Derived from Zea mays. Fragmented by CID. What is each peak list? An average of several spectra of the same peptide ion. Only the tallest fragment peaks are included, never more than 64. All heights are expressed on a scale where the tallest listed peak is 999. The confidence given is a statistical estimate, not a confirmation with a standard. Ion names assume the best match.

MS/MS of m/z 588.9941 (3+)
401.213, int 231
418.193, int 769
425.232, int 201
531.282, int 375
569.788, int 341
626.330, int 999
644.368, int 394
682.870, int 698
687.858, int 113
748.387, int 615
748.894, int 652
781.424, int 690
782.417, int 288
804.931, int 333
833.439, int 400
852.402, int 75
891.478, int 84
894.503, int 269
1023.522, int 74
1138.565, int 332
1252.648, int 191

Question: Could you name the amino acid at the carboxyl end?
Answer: Arginine, i.e. R.

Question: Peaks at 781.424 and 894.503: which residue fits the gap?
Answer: The interval measures 113.079 and matches leucine or isoleucine (L/I), residue mass 113.084.

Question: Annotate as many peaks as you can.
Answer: {"418.193": "y4", "531.282": "y5 +L", "644.368": "y6 +L", "781.424": "y7 +H", "894.503": "y8 +I", "1138.565": "y10 +DE", "569.788": "y10++", "626.330": "y11++ +L", "682.870": "y12++ +I", "748.387": "y13++ +M", "804.931": "y14++ +L", "833.439": "y15++ +G", "401.213": "b4", "748.894": "y13++ isotope", "782.417": "y7 isotope"}

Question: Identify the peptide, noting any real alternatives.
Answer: VGLMILDEIHLLGADR
Estimated probability: 99%

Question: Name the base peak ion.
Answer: m/z 626.330 is labelled y11++, which refers to the last 11 residues (LDEIHLLGADR), charge 2+.

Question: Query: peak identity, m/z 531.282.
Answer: m/z 531.282 is labelled y5, which refers to the last 5 residues (LGADR), charge 1+.

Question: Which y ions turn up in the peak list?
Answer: y4, y5, y6, y7, y8, y10, y11, y12, y13, y14 and y15.

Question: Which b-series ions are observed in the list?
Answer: b4.